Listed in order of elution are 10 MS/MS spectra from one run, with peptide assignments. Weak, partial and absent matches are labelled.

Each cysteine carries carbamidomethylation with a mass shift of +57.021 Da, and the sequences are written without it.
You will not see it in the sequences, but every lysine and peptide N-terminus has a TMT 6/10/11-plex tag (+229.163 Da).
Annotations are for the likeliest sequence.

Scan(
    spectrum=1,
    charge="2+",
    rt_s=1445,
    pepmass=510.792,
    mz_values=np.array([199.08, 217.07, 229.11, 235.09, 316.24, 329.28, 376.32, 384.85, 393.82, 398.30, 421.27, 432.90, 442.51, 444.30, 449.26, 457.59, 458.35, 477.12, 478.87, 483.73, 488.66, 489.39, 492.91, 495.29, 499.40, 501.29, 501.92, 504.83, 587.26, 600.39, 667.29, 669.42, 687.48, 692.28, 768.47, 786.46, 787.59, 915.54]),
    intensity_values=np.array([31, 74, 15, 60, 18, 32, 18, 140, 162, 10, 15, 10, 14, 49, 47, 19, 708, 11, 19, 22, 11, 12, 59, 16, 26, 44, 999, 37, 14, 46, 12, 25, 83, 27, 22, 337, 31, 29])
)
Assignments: [(217.07, "y2-H2O"), (235.09, "y2"), (329.28, "b1"), (499.40, "b3"), (501.92, "parent-H2O++"), (600.39, "b4"), (669.42, "b5-H2O"), (687.48, "b5"), (692.28, "y7"), (768.47, "b6-H2O"), (786.46, "b6"), (787.59, "b6 isotope"), (915.54, "b7")]
Match: VLGTSVES
Assignment confidence: almost certain
Matched intensity: 54%
Backbone bonds with an ion: 6 of 7
Specificity: one end was not made by the enzyme

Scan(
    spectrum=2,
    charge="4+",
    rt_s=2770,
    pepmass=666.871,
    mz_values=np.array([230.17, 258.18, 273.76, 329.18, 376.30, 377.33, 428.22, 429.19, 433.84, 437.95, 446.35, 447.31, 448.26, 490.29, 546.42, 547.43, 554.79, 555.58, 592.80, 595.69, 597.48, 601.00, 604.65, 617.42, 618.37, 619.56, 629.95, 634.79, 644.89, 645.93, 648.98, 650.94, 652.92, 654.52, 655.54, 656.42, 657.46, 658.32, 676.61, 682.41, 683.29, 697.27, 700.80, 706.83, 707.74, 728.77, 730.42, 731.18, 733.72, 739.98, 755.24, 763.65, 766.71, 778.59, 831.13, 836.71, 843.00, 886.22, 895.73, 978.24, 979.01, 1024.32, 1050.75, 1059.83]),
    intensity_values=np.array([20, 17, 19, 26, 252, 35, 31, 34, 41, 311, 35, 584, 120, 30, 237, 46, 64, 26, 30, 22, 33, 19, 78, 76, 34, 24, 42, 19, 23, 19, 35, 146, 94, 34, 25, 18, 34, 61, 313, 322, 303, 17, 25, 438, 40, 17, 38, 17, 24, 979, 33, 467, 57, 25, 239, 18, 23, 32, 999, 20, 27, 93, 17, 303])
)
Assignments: [(376.30, "y1"), (377.33, "y1 isotope"), (433.84, "b6++"), (437.95, "y6++"), (447.31, "y2"), (448.26, "y2 isotope"), (490.29, "b7++"), (546.42, "y3"), (547.43, "y3 isotope"), (617.42, "y4"), (618.37, "y4 isotope"), (650.94, "y10++"), (682.41, "b10++"), (706.83, "b17+++"), (739.98, "b18+++"), (763.65, "b19+++"), (778.59, "y12++"), (831.13, "b13++"), (843.00, "y13++"), (895.73, "b14++"), (1024.32, "b16++"), (1059.83, "b17++")]
Match: HLVSAELEVRPAEEPCAVAK isolated at M+1
Assignment confidence: almost certain
Matched intensity: 76%
Backbone bonds with an ion: 10 of 19

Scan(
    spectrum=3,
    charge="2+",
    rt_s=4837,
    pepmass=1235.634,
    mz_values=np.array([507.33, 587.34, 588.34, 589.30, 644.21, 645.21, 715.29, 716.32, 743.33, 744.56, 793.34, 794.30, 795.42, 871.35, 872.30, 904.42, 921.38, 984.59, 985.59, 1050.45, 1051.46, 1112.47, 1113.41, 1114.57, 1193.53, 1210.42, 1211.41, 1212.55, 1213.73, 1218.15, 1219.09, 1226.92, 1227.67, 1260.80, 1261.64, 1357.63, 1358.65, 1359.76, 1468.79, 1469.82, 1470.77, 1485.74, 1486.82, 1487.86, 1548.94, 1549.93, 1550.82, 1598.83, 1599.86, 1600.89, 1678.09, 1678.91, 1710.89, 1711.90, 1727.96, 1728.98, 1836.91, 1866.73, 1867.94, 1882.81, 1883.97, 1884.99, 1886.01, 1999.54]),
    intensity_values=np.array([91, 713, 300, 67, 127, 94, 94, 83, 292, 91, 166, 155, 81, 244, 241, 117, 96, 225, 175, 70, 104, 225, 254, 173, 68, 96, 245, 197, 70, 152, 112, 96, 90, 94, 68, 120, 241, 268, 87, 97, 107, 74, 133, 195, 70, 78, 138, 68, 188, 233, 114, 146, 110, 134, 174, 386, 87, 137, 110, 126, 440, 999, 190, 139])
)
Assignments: [(507.33, "y2"), (587.34, "b3"), (588.34, "b3 isotope"), (644.21, "b4"), (715.29, "a5"), (743.33, "b5"), (793.34, "y5"), (871.35, "b6"), (904.42, "y6-NH3 or y13-H2O++"), (921.38, "y6"), (984.59, "b7"), (985.59, "b7 isotope"), (1050.45, "y7"), (1112.47, "b8"), (1193.53, "y8-NH3"), (1210.42, "y8"), (1357.63, "y9"), (1485.74, "y10"), (1548.94, "b11"), (1549.93, "b11 isotope"), (1598.83, "y11"), (1882.81, "y14")]
Match: ELDGVQLQFCEQGTQMK isolated at M+1
Assignment confidence: highly likely
Matched intensity: 33%
Backbone bonds with an ion: 11 of 16

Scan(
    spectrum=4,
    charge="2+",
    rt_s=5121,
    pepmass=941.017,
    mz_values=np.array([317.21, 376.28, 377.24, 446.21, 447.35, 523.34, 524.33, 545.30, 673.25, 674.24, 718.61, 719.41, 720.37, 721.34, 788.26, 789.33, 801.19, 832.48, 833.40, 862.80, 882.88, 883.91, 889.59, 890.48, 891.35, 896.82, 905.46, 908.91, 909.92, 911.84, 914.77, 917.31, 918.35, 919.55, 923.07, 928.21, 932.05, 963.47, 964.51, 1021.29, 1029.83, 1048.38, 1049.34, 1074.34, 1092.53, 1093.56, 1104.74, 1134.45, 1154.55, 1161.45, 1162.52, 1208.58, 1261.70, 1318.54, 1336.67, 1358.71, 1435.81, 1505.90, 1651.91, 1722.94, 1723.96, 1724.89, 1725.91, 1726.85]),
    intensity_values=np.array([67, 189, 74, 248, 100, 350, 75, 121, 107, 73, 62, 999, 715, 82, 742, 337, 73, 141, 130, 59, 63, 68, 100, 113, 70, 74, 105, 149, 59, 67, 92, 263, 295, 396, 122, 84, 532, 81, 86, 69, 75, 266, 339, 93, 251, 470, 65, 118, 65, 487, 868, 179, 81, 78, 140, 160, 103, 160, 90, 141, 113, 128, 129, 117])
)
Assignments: [(317.21, "b1"), (376.28, "y1"), (446.21, "b2"), (447.35, "b2 isotope"), (523.34, "y2"), (524.33, "y2 isotope"), (545.30, "b3"), (718.61, "y10++"), (719.41, "y4"), (832.48, "y5"), (918.35, "b6"), (932.05, "parent-H2O++"), (963.47, "y6"), (1049.34, "b7"), (1092.53, "y7"), (1162.52, "b8"), (1318.54, "y9-H2O"), (1336.67, "y9"), (1358.71, "b10"), (1435.81, "y10")]
Match: SEVQ[Deamidated]DEMLPVFK
Assignment confidence: about even
Competing matches: SEVQDEMLPVFK isolated at M+1 (less likely)

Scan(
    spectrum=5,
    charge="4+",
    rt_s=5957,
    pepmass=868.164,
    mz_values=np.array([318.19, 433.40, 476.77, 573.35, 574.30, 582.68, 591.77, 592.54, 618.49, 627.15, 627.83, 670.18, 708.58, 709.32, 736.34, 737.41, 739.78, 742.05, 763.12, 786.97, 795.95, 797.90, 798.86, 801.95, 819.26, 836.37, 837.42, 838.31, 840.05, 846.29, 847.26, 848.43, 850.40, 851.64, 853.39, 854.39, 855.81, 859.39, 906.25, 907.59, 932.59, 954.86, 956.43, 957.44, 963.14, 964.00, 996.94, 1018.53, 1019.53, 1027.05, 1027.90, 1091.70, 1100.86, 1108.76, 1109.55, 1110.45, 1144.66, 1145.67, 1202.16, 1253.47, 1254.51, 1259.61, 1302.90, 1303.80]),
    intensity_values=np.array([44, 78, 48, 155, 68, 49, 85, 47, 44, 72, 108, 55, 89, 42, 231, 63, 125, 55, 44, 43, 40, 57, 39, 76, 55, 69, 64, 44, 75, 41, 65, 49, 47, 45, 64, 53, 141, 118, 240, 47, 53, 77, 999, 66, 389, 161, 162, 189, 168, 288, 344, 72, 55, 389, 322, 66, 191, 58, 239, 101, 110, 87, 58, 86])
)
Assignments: [(573.35, "b5"), (574.30, "b5 isotope"), (591.77, "b10++"), (736.34, "b6"), (737.41, "b6 isotope"), (797.90, "y13++"), (963.14, "y16++"), (1019.53, "y8"), (1027.05, "y17++"), (1108.76, "y18++"), (1253.47, "b11")]
Match: ATGGGYESDDAYQNSELSFLDIHNIHVMR isolated at M+1
Assignment confidence: more likely than not
Competing matches: ATGGGYESDDAYQN[Deamidated]SELSFLDIHNIHVMR (less likely)

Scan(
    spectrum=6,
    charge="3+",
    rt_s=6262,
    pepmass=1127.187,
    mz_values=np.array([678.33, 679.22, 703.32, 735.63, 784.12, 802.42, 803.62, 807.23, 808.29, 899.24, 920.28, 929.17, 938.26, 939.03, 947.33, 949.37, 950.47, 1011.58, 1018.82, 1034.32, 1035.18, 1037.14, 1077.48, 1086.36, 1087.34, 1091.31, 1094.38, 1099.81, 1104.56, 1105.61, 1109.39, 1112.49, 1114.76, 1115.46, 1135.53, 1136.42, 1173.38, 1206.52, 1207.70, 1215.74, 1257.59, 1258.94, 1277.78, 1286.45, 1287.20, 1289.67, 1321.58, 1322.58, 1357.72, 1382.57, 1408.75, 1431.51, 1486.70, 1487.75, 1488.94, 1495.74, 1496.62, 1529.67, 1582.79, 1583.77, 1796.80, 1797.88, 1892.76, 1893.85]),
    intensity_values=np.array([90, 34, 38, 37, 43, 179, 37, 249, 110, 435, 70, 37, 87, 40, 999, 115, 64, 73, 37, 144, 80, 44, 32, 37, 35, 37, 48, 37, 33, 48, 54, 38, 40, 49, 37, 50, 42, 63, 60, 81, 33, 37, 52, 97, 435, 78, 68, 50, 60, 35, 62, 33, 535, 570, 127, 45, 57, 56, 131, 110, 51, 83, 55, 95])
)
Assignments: [(678.33, "y5"), (679.22, "y5 isotope"), (703.32, "b5"), (802.42, "b6"), (807.23, "y6"), (808.29, "y6 isotope"), (899.24, "b14++"), (920.28, "y7"), (938.26, "y17-H2O++ or y17-NH3++"), (947.33, "y17++"), (949.37, "b7"), (950.47, "b7 isotope"), (1011.58, "y18++"), (1034.32, "y8"), (1035.18, "y8 isotope"), (1109.39, "b8"), (1206.52, "y10"), (1207.70, "y10 isotope"), (1215.74, "y21++"), (1286.45, "b22++"), (1321.58, "y11"), (1322.58, "y11 isotope"), (1357.72, "b10"), (1408.75, "y12"), (1486.70, "b11"), (1487.75, "b11 isotope"), (1495.74, "y13"), (1582.79, "y14"), (1796.80, "b14"), (1892.76, "y17")]
Match: GDITSVFCM[Oxidation]TEPNVSSSDATNIECTIQ[Deamidated]R isolated at M+1
Assignment confidence: more likely than not

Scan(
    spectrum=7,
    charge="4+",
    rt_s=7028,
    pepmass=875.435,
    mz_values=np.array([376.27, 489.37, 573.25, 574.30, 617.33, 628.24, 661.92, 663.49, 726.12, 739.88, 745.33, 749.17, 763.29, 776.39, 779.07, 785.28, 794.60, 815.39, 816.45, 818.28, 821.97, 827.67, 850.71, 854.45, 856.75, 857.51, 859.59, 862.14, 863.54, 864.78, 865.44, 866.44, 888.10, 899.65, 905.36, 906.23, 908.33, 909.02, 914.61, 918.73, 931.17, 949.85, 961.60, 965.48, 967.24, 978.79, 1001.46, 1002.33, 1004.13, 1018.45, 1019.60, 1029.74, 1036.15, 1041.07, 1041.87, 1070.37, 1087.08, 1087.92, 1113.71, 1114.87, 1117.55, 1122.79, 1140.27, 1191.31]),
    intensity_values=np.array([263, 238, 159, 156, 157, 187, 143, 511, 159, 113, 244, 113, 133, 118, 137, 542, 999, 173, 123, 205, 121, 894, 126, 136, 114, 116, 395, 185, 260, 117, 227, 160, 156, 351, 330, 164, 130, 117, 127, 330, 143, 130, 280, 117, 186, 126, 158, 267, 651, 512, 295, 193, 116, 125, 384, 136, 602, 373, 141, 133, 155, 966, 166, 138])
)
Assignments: [(376.27, "y1"), (489.37, "y2"), (617.33, "y3"), (663.49, "y9++"), (745.33, "y4"), (785.28, "y11++"), (794.60, "b19+++"), (815.39, "b6"), (899.65, "b14++"), (905.36, "y5"), (906.23, "y5 isotope"), (908.33, "y13++"), (1001.46, "y14++ or y6-NH3"), (1018.45, "y6"), (1019.60, "y6 isotope"), (1070.37, "y15++"), (1087.08, "b17++"), (1113.71, "y16++ or b18-H2O++"), (1117.55, "y7"), (1122.79, "b18++")]
Match: TLGAWGPLCSSHWDMEDAHVLCQQLK isolated at M+1
Assignment confidence: almost certain
Matched intensity: 44%
Backbone bonds with an ion: 14 of 25

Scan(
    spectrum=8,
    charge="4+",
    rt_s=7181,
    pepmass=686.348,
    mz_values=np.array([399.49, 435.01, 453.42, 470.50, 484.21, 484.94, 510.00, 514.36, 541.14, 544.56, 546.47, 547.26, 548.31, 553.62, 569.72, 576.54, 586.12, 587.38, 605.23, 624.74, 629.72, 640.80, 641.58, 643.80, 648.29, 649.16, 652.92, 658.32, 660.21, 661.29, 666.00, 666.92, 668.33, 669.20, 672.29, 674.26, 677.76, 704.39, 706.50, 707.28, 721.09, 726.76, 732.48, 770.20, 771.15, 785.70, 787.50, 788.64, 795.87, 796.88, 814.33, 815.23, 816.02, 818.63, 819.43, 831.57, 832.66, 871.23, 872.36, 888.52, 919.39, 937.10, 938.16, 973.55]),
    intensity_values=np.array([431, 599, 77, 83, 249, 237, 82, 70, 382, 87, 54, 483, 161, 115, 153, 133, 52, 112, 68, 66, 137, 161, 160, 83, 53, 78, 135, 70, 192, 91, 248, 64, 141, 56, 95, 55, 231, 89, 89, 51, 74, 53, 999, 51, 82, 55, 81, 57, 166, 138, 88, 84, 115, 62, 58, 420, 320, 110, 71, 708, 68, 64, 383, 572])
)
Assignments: [(399.49, "b5++"), (435.01, "b6++"), (484.21, "b7++"), (541.14, "b8++"), (547.26, "b3"), (548.31, "b3 isotope"), (576.54, "b9++"), (640.80, "b10++"), (660.21, "b4"), (661.29, "b4 isotope"), (666.00, "y11++"), (706.50, "b11++"), (732.48, "y19+++"), (795.87, "y13++"), (814.33, "y6"), (831.57, "y14++"), (871.23, "y7"), (872.36, "y7 isotope")]
Match: AMDLHAVLAEMPQPHGPPMQWR isolated at M+1
Assignment confidence: almost certain
Matched intensity: 47%
Backbone bonds with an ion: 11 of 21

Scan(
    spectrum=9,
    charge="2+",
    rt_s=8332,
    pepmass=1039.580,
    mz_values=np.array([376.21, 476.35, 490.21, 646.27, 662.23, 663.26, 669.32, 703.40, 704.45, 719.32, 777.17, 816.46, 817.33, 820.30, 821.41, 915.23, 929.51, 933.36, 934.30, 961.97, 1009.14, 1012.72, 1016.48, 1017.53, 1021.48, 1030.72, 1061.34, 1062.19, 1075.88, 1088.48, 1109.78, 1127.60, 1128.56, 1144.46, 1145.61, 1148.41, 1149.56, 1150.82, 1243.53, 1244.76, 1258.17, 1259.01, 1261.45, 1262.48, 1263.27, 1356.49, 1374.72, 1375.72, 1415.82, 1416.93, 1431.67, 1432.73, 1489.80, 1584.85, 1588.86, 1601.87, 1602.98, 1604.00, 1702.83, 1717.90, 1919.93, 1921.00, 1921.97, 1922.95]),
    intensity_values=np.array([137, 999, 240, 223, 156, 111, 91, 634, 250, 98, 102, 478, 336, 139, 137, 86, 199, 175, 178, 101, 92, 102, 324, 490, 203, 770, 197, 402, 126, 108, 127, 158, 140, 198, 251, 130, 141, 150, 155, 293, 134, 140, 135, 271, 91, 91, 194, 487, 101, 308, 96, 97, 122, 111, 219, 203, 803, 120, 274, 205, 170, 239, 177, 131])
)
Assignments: [(376.21, "y1"), (476.35, "b2"), (490.21, "y2"), (646.27, "y4"), (662.23, "b3"), (703.40, "y5"), (704.45, "y5 isotope"), (719.32, "b4"), (816.46, "y6"), (820.30, "b5"), (915.23, "b6-H2O"), (929.51, "y7"), (933.36, "b6"), (1016.48, "y8"), (1030.72, "parent-H2O++"), (1062.19, "b7"), (1127.60, "y9-H2O"), (1128.56, "y9-H2O isotope"), (1145.61, "y9"), (1149.56, "b8"), (1262.48, "b9"), (1375.72, "b10"), (1416.93, "y12"), (1432.73, "b11"), (1489.80, "b12"), (1584.85, "y13-H2O"), (1588.86, "b13"), (1602.98, "y13"), (1604.00, "y13 isotope"), (1702.83, "b14"), (1717.90, "y14")]
Match: MDWGTLQ[Deamidated]SILGGVNK
Assignment confidence: about even
Competing matches: MDWGTLQSILGGVNK isolated at M+1 (less likely)

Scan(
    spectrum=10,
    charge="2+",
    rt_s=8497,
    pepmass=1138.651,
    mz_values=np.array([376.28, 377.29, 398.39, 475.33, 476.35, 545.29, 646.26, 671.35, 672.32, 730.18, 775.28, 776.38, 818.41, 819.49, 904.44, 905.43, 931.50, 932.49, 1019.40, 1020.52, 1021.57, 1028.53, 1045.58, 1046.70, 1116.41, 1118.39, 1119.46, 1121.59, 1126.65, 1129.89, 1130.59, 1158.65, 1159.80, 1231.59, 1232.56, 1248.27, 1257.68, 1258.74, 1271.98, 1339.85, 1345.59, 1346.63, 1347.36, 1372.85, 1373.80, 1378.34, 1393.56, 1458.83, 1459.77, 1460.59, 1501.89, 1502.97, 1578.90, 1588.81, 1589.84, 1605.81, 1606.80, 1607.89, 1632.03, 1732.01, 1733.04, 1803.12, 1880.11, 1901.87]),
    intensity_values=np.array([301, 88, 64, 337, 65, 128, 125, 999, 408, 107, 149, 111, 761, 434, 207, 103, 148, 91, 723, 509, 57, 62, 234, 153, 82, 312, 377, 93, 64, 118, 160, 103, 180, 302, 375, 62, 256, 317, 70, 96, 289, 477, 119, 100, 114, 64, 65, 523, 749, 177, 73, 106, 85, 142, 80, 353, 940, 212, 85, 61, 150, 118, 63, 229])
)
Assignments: [(376.28, "y1"), (377.29, "y1 isotope"), (475.33, "y2"), (476.35, "y2 isotope"), (545.29, "b3"), (646.26, "b4"), (671.35, "y4"), (672.32, "y4 isotope"), (775.28, "b5"), (818.41, "y5"), (819.49, "y5 isotope"), (904.44, "b6"), (905.43, "b6 isotope"), (931.50, "y6"), (932.49, "y6 isotope"), (1019.40, "b7"), (1020.52, "b7 isotope"), (1028.53, "y7-NH3"), (1045.58, "y7"), (1046.70, "y7 isotope"), (1118.39, "b8"), (1129.89, "parent-H2O++"), (1130.59, "parent-NH3++"), (1158.65, "y8"), (1231.59, "b9"), (1257.68, "y9"), (1345.59, "b10"), (1372.85, "y10"), (1458.83, "b11"), (1501.89, "y11"), (1588.81, "b12-NH3"), (1589.84, "b12-NH3 isotope"), (1605.81, "b12"), (1732.01, "y13")]
Match: PAFTEEDVLNIFPVVK
Assignment confidence: almost certain
Matched intensity: 60%
Backbone bonds with an ion: 12 of 15

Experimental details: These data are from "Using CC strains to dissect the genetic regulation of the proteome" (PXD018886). Sample source (organism): Mus musculus. Experimental condition: material: liver; strain: Collaborative Cross inbred strains (mixed); mixed: 10 Collaborative Cross mice of both sexes plus pooled reference channel. Proteolytic enzyme: trypsin. Peptides were fragmented with CID and the spectra were recorded on Orbitrap Fusion Lumos. Fragment tolerance: 0.5 m/z.